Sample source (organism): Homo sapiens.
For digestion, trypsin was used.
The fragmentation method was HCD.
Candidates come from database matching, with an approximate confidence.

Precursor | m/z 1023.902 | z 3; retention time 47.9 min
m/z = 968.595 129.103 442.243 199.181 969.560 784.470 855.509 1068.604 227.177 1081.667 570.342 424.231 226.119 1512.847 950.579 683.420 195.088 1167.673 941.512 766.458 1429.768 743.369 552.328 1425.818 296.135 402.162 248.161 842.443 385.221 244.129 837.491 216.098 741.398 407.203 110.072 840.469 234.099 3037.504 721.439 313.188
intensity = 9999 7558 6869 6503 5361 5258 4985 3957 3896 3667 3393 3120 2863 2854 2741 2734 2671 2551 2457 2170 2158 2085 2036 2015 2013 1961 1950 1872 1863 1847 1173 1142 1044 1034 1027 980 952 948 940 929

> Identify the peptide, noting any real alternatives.
#1 ILTGGADKNVVVFDKSSEQILATLKGHTK (99%)

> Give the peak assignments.
110.07 = H immonium | 129.10 = y1-H2O | 195.09 = int(GH) | 199.18 = a2 | 216.10 = int(TGG) | 227.18 = b2 | 244.13 = int(DK) | 248.16 = y2 | 296.14 = int(GHT) | 313.19 = int(NVV) | 385.22 = y3 | 424.23 = y4-H2O | 442.24 = y4 | 552.33 = y5-H2O | 570.34 = y5 | 683.42 = y6 | 766.46 = y7-H2O | 784.47 = y7 | 837.49 = y8-H2O | 855.51 = y8 | 950.58 = y9-H2O | 968.60 = y9 | 1068.60 = b11 | 1081.67 = y10 | 1167.67 = b12 | 1425.82 = y13 | 1429.77 = b14 | 1512.85 = y14